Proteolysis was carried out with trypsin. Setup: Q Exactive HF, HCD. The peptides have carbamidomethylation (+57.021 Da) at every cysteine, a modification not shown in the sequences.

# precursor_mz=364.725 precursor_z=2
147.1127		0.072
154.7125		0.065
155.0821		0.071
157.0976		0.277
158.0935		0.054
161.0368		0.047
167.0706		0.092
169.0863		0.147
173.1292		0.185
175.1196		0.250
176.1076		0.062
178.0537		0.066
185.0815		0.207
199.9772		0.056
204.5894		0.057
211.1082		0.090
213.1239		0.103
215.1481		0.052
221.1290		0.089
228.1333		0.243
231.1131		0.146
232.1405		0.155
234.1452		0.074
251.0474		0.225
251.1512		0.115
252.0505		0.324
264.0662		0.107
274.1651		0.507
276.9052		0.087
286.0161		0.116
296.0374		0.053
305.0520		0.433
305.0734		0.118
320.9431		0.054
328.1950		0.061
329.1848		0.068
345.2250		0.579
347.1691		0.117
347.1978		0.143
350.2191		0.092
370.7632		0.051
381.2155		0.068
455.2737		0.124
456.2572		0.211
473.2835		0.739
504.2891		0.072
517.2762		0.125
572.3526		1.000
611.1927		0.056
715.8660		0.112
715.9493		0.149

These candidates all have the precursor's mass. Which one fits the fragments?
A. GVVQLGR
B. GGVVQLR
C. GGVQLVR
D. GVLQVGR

The peptide is GVVQLGR (A). Matched b and y ions by option: 6 for A, 1 for B, 1 for C and 4 for D.

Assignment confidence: 98%
Peak identities:
| m/z | ion |
|---|---|
| 175.1196 | y1 |
| 232.1405 | y2 |
| 345.2250 | y3 |
| 473.2835 | y4 |
| 572.3526 | y5 |
| 157.0976 | b2 |
| 158.0935 | y1-17 |
| 328.1950 | y3-17 |
| 455.2737 | y4-18 |
| 456.2572 | y4-17 |